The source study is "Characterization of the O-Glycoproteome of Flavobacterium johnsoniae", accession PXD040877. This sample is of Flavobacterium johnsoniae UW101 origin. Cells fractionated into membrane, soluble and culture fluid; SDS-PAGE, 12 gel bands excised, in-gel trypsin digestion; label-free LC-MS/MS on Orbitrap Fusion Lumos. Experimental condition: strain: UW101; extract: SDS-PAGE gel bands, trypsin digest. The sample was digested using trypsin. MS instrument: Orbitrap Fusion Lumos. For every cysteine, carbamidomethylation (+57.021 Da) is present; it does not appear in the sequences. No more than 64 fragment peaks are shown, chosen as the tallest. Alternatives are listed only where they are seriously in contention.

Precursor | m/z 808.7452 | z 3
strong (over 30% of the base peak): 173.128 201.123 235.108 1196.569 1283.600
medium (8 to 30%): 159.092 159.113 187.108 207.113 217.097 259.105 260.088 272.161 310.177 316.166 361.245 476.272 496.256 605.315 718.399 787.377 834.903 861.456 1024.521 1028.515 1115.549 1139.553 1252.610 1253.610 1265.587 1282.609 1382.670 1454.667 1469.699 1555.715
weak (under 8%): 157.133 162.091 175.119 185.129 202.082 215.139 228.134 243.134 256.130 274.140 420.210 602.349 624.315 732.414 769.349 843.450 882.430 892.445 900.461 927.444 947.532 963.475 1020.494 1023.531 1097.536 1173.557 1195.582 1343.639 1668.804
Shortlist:
  TVALNSGILTSDHSGAIYQWYK, probability 0.99
PTMs: none | Calculated mass: 2423.2121 Da | Precursor error: +0.7 ppm | Matched intensity: 41% | Cleavages seen: 16 of 21 | Measured neutral mass: 2423.214 Da | Order not shown by the fragments: T1-V2, S6-I8, S11-D12, G15-A16
Assignments:
| m/z | ion |
|---|---|
| 159.09 | Imm-W |
| 173.13 | a2 |
| 201.12 | b2 |
| 259.11 | internal-NSG |
| 272.16 | b3 |
| 310.18 | y2 |
| 496.26 | y3 |
| 624.32 | y4 |
| 769.35 | y13-H2O^2 |
| 787.38 | y5 |
| 834.90 | y14^2 |
| 892.45 | b18-NH3^2 |
| 900.46 | y6 |
| 963.48 | y17^2 |
| 1020.49 | y18^2 |
| 1028.52 | y8 |
| 1097.54 | y9-H2O |
| 1115.55 | y9 |
| 1139.55 | b21^2 |
| 1252.61 | y10 |
| 1253.61 | y10 M+1 |
| 1454.67 | y12 |
| 1555.72 | y13 |
| 1668.80 | y14 |